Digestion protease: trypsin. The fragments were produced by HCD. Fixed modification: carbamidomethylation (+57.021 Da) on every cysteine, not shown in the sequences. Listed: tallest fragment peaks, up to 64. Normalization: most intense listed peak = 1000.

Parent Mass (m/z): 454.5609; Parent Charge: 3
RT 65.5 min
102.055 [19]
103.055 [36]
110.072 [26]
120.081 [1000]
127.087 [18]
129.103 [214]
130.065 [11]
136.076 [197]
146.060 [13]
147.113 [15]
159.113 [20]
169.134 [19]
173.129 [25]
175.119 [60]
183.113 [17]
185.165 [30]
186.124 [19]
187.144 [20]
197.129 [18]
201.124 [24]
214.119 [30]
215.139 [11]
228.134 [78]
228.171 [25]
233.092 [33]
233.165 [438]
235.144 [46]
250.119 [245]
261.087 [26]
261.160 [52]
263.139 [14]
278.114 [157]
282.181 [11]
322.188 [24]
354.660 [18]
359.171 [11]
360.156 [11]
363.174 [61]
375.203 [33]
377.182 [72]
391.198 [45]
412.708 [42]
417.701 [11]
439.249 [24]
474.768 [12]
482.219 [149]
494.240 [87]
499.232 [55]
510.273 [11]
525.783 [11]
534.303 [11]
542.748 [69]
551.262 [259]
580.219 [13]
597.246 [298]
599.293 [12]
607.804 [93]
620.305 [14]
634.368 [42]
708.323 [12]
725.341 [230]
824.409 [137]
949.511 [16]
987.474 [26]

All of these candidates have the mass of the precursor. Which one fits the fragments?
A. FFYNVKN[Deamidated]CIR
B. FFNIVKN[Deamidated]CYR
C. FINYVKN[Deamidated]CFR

Select C (FINYVKN[Deamidated]CFR).

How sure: confident
What each peak is: 120.081: imm(F), 136.076: imm(Y), 175.119: y1, 228.134: internal IN, 228.171: internal VK, 233.165: a2, 235.144: internal YV-CO, 250.119: internal NY-CO, 261.160: b2, 263.139: internal YV, 278.114: internal NY, 322.188: y2, 354.660: y5-NH3^2, 363.174: y5^2, 375.203: b3, 377.182: internal NYV, 391.198: internal INY, 412.708: y6^2, 482.219: y3, 494.240: y7^2, 542.748: y8-NH3^2, 551.262: y8^2, 580.219: y4-NH3, 597.246: y4, 599.293: y9-NH3^2, 607.804: y9^2, 620.305: b5-NH3, 725.341: y5, 824.409: y6, 987.474: y7